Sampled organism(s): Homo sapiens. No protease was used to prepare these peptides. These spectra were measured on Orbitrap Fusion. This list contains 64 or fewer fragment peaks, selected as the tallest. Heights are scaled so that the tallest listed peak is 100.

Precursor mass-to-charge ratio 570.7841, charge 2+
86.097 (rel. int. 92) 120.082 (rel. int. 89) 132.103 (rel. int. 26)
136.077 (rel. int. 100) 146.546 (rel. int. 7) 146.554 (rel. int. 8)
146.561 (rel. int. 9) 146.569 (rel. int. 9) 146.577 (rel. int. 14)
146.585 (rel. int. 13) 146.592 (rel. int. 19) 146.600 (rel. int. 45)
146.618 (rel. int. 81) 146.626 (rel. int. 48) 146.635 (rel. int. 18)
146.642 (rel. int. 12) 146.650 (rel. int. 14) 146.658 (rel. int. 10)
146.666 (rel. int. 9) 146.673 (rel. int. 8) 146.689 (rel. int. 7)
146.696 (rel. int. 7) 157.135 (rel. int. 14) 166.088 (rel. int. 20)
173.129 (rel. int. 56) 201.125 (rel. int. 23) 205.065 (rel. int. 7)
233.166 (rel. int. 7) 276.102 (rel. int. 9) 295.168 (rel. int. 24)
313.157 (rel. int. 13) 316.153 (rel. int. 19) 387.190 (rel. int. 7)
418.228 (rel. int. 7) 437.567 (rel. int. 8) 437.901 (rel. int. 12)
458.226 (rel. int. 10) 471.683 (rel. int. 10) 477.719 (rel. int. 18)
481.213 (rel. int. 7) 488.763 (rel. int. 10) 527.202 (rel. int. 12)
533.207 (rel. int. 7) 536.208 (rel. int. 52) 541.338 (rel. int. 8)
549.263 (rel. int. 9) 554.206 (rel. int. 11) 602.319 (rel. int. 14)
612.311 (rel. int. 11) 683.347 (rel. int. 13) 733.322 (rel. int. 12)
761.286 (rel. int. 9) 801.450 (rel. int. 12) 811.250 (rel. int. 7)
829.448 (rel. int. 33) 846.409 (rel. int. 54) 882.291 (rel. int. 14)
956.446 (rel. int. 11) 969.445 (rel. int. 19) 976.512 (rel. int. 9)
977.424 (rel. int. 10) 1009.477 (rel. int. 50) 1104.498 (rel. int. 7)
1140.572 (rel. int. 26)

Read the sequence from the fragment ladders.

Precursor (2+) at m/z 570.7841: neutral mass 1139.554 Da.

The y series goes from the C-terminus, and its starting value is water plus a proton (19.018):
y1 132.103: +113.085 = L/I
y2 295.168: +163.065 = Y
y? 612.311: +317.143 = residues not identified by this step
y? 683.347: +71.036 = A
Going from the last y ion to the whole peptide (MH+): 457.21 = residues not identified by this step

b series (read from the N-terminus; start 1.007, a proton):
b2 201.125: +200.118 = a gap consistent with L/I + S, or T + V
b3 316.153: +115.028 = D
b4 387.190: +71.037 = A
b5 458.226: +71.036 = A
b? 733.322: +275.096 = a gap consistent with M(+15.99) + Q
b? 846.409: +113.087 = L/I
b? 1009.477: +163.068 = Y
Gap from the last b ion to MH+ - H2O: 113.07 = L/I

Across the two ladders, b 733.322 to the complement of y 612.311: 204.06 = a gap consistent with C + T, or G + M(+15.99)

Together the steps give [200.118]DAAA[204.06]LYL, with each open stretch written as its mass. Each L may be isoleucine.

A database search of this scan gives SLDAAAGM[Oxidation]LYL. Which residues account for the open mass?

- SL: calculated 200.116, observed 200.118
- GM[Oxidation]: calculated 204.057, observed 204.06
The peptide's calculated mass is 1139.553 Da.

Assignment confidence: 0.99
Explained peaks:
immonium L/I: 86.097
y1: 132.103
immonium Y: 136.077
a2: 173.129
b2: 201.125
int AGM[Oxidation]: 276.102
y2: 295.168
b3: 316.153
b4: 387.190
b5: 458.226
int GM[Oxidation]LY: 481.213
y5: 612.311
y6: 683.347
b8: 733.322
b9: 846.409
b10: 1009.477
precursor: 1140.572